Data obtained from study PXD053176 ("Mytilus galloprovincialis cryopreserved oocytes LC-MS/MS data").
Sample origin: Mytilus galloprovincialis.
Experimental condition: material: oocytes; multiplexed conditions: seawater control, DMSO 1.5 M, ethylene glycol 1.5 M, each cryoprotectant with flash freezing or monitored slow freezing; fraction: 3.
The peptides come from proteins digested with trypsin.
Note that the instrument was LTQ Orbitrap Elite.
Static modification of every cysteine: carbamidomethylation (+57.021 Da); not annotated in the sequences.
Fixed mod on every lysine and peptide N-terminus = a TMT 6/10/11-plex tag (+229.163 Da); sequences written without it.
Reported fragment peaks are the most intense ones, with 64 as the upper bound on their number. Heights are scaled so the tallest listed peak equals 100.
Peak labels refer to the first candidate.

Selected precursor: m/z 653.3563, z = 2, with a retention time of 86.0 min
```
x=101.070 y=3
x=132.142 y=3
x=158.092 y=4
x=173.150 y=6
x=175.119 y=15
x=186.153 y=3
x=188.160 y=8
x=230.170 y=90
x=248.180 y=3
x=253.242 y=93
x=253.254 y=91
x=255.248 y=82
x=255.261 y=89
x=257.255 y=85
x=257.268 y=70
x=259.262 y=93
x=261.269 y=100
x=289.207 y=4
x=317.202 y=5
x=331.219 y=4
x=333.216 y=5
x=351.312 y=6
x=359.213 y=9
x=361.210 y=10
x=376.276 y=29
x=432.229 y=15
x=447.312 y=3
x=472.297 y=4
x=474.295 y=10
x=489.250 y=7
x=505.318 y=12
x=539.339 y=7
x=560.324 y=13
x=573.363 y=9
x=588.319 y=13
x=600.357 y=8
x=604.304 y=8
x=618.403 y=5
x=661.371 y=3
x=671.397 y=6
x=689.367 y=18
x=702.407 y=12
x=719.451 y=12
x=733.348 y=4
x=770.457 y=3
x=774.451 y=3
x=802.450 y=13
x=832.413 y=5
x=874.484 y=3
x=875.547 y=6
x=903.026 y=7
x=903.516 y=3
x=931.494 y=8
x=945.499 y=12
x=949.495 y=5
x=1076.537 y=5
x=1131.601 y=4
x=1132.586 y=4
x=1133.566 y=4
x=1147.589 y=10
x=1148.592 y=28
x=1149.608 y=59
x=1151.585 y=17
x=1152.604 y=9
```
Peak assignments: 101.07 -> imm Q | 158.09 -> y(1)-NH3+ | 175.12 -> y(1)+ | 230.17 -> tag ion | 333.22 -> a(1)+ | 361.21 -> b(1)+ | 474.30 -> b(2)+ | 573.36 -> b(3)+ | 604.30 -> y(5)+ | 702.41 -> b(4)+ | 733.35 -> y(6)+ | 832.41 -> y(7)+ | 874.48 -> b(6)+ | 945.50 -> y(8)+ | 1131.60 -> b(8)+
Suggested sequence: MLVETAQER
Conf.: 90%
Alternative assignments: none in contention
Mods: only the fixed ones
Chemical formula: C52[13C]4H97N14[15N]O18S
Calculated mass: 1304.6961 Da
Observed mass: 1304.698 Da